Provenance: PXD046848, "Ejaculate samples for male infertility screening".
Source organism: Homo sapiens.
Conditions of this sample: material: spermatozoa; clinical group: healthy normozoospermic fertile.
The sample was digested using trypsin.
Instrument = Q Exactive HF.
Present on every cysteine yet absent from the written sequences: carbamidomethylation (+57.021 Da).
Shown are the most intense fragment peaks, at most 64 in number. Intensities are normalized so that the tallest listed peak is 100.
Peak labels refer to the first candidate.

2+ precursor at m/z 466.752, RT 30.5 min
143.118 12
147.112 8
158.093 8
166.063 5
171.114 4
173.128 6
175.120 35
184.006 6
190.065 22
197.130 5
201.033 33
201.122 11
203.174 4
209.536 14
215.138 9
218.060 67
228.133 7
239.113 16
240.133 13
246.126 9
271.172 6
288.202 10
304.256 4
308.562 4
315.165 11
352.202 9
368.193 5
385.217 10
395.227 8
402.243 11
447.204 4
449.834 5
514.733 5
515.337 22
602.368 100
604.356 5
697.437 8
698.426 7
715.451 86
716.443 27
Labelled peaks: 175.120 y1 +R; 288.202 y2 +L; 402.243 y3 +N; 515.337 y4 +L; 602.368 y5 +S; 715.451 y6 +L; 218.060 b2 +GC; 158.093 y1-17; 271.172 y2-17; 385.217 y3-17; 697.437 y6-18; 698.426 y6-17; 190.065 a2; 173.128 internal LS-28; 201.122 internal LS
Best match: GCLSLNLR - 99%
Bond coverage: 6 of 7
Taxon: Homo sapiens
Observed mass: 931.489 Da
Residues whose order the peaks leave open: G1-C2